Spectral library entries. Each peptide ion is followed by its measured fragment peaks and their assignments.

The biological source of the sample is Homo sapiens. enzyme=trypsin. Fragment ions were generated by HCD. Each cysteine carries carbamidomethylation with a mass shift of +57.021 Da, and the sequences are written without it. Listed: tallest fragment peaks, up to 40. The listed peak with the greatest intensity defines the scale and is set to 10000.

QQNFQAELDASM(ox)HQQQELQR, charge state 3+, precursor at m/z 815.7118
110.071: 2732 <Imm-H>; 120.081: 4203 <Imm-F>; 129.066: 2347; 129.102: 5474; 131.118: 2274;
146.092: 3477; 175.119: 3762 <y1+>; 212.104: 3185; 234.124: 3159; 234.145: 2228;
239.114: 3235 <b2-H2O+>; 240.098: 7098 <b2-NH3+>; 245.113: 2644; 257.124: 2056 <b2+>; 303.177: 3202 <y2+>;
354.140: 10000 <b3-NH3+>; 416.261: 2033 <y3+>; 454.265: 2541; 473.215: 2455; 501.208: 4423 <b4-NH3+>;
533.770: 4330 <y8++>; 553.344: 3633; 654.325: 2694 <y11-CH4SO++>; 673.361: 2510 <y5+>; 686.320: 3159 <y11++>;
768.378: 3120 <y13-CH4SO++>; 788.370: 2342; 788.710: 3757; 797.330: 3094; 800.375: 2122 <y13++>;
801.424: 5642 <y6+>; 809.704: 2502 <p-H2O+++>; 864.899: 3048 <y14++>; 868.416: 3036 <y15-CH4SO++>; 900.413: 2446 <y15++>;
900.917: 3065 <y15++ isotope>; 923.934: 2534; 929.478: 4162 <y7+>; 1066.534: 5163 <y8+>; 1149.561: 2605
Estimated probability: 99%